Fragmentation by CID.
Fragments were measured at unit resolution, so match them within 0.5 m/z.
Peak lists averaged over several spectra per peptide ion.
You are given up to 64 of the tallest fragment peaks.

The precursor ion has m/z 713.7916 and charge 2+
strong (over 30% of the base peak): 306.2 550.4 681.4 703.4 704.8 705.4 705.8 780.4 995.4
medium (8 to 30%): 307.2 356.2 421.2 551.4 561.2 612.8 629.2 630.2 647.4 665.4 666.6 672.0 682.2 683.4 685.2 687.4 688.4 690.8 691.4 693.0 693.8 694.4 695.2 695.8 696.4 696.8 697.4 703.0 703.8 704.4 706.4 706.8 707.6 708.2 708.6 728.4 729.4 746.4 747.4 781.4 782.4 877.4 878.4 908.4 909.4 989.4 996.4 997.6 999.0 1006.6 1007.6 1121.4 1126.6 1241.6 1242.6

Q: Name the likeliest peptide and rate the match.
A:
1. GQDMSQVMEDMR, probability 99%

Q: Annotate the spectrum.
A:
y5 681.4
y2 306.2
y6 780.4
y8 995.4
parent-H2O^2 704.8
y4 550.4
y3 421.2
y7 908.4
y8 13C 996.4
b7 746.4
y10 1241.6
b10 1121.4
y9 1126.6
y6 13C 781.4
b7-NH3 729.4
b8 877.4
b7-H2O 728.4
y4 13C 551.4
b9-NH3 989.4
y7 13C 909.4
b9 1006.6
b7 13C 747.4
b6-NH3 630.2
b6 647.4
b6-H2O 629.2

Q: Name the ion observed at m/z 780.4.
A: m/z 780.4 is labelled y6, which refers to the last 6 residues (VMEDMR), charge 1+.

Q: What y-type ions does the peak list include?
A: y2, y3, y4, y5, y6, y7, y8, y9 and y10.

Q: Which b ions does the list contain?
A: b6, b7, b8, b9 and b10.